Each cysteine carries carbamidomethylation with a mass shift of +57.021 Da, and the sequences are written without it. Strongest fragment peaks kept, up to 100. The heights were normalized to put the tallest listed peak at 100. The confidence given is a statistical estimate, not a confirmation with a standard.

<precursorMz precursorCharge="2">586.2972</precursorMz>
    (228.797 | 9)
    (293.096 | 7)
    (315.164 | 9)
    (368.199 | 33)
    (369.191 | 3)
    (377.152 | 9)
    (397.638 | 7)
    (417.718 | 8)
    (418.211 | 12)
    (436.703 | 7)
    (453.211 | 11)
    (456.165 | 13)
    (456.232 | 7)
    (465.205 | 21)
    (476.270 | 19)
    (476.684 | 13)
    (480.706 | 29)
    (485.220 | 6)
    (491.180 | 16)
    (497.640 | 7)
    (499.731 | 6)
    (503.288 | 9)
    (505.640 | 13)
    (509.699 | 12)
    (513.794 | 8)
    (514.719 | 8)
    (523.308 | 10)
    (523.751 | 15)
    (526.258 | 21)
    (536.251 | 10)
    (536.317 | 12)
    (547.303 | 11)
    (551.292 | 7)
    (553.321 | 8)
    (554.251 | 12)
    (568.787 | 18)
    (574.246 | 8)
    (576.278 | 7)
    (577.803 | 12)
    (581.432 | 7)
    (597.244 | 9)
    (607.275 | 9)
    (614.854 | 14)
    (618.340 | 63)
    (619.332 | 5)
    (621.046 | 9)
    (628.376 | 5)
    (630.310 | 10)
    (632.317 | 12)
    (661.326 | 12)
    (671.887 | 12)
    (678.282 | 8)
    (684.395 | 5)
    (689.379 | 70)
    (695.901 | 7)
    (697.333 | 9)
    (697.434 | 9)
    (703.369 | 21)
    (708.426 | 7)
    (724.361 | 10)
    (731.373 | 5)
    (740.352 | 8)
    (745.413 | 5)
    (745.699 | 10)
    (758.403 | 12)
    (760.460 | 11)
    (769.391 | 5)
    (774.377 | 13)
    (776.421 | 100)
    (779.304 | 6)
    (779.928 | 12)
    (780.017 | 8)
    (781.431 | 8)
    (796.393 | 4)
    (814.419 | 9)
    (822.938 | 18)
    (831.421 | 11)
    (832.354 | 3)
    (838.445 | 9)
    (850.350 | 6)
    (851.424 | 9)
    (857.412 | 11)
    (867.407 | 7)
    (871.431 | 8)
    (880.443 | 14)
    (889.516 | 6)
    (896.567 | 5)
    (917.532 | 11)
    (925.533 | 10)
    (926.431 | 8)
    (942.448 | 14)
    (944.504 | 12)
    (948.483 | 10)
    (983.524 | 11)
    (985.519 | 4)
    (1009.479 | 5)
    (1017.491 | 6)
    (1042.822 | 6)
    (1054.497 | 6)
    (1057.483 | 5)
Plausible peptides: {"[Gln->pyro-Glu]-QGGGLSAAALTDK": 0.99}
PTMs: cyclisation to pyroglutamate on the N-terminus
Monoisotopic mass: 1170.5881 Da
Mass error: -7.0 ppm
Explained intensity: 31%
Bond coverage: 6 of 12
Precursor neutral mass: 1170.580 Da
Residues the ladder does not order: Q1-G4, L10-K13
Matched peaks: 476.270 [y4], 547.303 [y5], 618.340 [y6], 689.379 [y7], 776.421 [y8], 889.516 [y9], 554.251 [b7], 758.403 [y8-H2O], 985.519 [y11-H2O], 465.205 [b6-H2O], 536.251 [b7-H2O], 607.275 [b8-H2O], 526.258 [a7], 315.164 [int(GGLS)]

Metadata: The peptides come from proteins digested with trypsin. The mass spectrometer used for acquisition was timsTOF Pro.